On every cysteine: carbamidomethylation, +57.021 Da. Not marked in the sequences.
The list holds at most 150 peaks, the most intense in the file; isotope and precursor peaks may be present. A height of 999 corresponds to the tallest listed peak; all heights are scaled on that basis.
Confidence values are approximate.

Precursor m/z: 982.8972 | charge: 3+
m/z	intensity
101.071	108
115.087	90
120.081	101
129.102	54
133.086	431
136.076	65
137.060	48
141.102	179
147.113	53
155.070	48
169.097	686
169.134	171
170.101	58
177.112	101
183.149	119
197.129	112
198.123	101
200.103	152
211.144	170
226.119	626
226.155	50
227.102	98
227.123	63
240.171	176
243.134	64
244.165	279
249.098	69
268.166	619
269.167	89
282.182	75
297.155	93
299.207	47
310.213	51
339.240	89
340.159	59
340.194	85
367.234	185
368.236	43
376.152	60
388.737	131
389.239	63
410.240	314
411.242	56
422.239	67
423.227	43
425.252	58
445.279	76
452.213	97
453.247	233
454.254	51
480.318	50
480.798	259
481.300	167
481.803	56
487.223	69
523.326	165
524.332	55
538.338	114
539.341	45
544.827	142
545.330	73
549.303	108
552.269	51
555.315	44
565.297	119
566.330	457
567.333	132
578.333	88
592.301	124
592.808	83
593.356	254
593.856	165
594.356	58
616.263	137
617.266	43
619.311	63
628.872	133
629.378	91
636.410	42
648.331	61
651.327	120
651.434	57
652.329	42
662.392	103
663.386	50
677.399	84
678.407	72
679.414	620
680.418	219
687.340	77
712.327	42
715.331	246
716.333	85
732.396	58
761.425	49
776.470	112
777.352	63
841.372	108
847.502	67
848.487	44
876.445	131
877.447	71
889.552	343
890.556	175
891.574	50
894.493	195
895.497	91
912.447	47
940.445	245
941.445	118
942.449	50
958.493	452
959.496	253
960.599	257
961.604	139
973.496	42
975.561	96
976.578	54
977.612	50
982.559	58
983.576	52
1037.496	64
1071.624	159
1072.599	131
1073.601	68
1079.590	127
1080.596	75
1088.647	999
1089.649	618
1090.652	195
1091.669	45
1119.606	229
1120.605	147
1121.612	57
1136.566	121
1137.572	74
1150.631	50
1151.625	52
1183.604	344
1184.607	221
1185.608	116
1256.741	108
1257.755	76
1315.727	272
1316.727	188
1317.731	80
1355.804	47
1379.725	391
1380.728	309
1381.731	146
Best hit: LPQNILPLAQPAVVLPVPQPEIM(ox)EVPK - 98%
Elemental formula: C137H228N32O37S | Share of listed intensity explained: 59% | Bond coverage: 16 of 26 | Source protein: Beta-casein (CSN2, P05814) | Protein positions: 77-103 | Species: Homo sapiens | Neutral mass: 2945.670 Da
Marked peaks:
b10: 1088.65
b6: 679.41
PAV internal: 268.17
b10 isotope: 1089.65
b5: 566.33
y8: 958.49
y12: 1379.73
y10: 1183.60
b8: 889.55
PLAQ internal: 410.24
y12 isotope: 1380.73
y2: 244.17
y12-CH4SO: 1315.73
y8 isotope: 959.50
PEIM(ox)EV internal: 715.33
b4: 453.25
y10-CH4SO: 1119.61
y10 isotope: 1184.61
b6 isotope: 680.42
y8-CH4SO: 894.49
b10 2nd isotope: 1090.65
y12-CH4SO isotope: 1316.73
PAVV internal: 367.23
b8 isotope: 890.56
b2: 211.14
b10-NH3: 1071.62
y10-CH4SO isotope: 1120.61
y12 2nd isotope: 1381.73
PEIM(ox)E internal: 616.26
b5 isotope: 567.33
y10(2+): 592.30
PQPEI internal: 565.30
a2: 183.15
y10 2nd isotope: 1185.61
a5: 538.34
b7: 776.47
b5-NH3: 549.30
imm(Q): 101.07
b12: 1256.74
b6-NH3: 662.39
PQPE internal: 452.21
AQP internal: 297.16
y8-CH4SO isotope: 895.50
PAV internal isotope: 269.17
PLAQPA internal: 578.33
PEIM(ox)EV internal isotope: 716.33
y10(2+) isotope: 592.81
y12-CH4SO 2nd isotope: 1317.73
b12 isotope: 1257.76
PLA internal: 282.18
PEIM(ox) internal: 487.22
PVPQ internal: 422.24
y5: 619.31
PVPQPE internal: 648.33
M(ox)EV internal: 376.15
PQN internal: 340.16
y6: 732.40
a4: 425.25
y10-CH4SO 2nd isotope: 1121.61
PLAQ internal isotope: 411.24
y1-H2O: 129.10
y1: 147.11
VLP internal: 310.21
b4 isotope: 454.25
PQNILP internal: 663.39
PAVVL internal: 480.32
y2-H2O: 226.16
b13: 1355.80
a5 isotope: 539.34
y5-CH4SO: 555.32
PEIM(ox)E internal isotope: 617.27
PAVV internal isotope: 368.24

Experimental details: The specimen is from Homo sapiens. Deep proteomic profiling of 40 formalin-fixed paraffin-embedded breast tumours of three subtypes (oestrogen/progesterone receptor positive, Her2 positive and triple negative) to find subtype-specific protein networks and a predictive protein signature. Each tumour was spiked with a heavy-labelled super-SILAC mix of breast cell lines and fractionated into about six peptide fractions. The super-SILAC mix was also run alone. Sample conditions: material: breast tumour tissue (FFPE) spiked with super-SILAC mix. Fragmented by HCD.